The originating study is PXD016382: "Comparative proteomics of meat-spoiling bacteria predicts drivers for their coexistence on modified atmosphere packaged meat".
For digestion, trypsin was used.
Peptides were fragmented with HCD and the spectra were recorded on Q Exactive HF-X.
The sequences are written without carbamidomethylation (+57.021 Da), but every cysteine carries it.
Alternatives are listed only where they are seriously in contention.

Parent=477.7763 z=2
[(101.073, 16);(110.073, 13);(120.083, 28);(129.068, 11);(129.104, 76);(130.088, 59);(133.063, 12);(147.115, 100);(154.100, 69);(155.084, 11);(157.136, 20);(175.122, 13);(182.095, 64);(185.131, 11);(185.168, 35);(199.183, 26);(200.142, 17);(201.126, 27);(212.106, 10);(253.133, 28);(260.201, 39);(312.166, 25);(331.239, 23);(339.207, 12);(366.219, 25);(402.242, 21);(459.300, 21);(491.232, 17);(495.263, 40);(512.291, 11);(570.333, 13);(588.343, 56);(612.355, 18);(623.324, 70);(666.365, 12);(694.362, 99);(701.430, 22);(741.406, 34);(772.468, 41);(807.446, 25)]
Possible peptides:
  [Gln->pyro-Glu]-QAALEQALK - 90%
PTMs: cyclisation to pyroglutamate on the N-terminus; Molecular formula: C42H71N11O14; Intensity explained: 38%; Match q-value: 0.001; Protein match: Protein RecA (recA, A0A1D2LR48); Species: Brochothrix thermosphacta; Measured neutral mass: 953.538 Da; Order not fixed by the main ion series: Q1-A2
Ion assignments:
[(101.073, 16) <imm Q>;(110.073, 13) <?>;(120.083, 28) <?>;(129.068, 11) <?>;(129.104, 76) <y1-H2O>;(130.088, 59) <y1-NH3>;(133.063, 12) <?>;(147.115, 100) <y1>;(154.100, 69) <?>;(155.084, 11) <a2>;(157.136, 20) <?>;(175.122, 13) <?>;(182.095, 64) <?>;(185.131, 11) <?>;(185.168, 35) <?>;(199.183, 26) <?>;(200.142, 17) <?>;(201.126, 27) <?>;(212.106, 10) <?>;(253.133, 28) <?>;(260.201, 39) <y2>;(312.166, 25) <?>;(331.239, 23) <y3>;(339.207, 12) <?>;(366.219, 25) <?>;(402.242, 21) <?>;(459.300, 21) <y4>;(491.232, 17) <?>;(495.263, 40) <?>;(512.291, 11) <?>;(570.333, 13) <y5-H2O>;(588.343, 56) <y5>;(612.355, 18) <?>;(623.324, 70) <?>;(666.365, 12) <?>;(694.362, 99) <?>;(701.430, 22) <y6>;(741.406, 34) <?>;(772.468, 41) <y7>;(807.446, 25) <?>]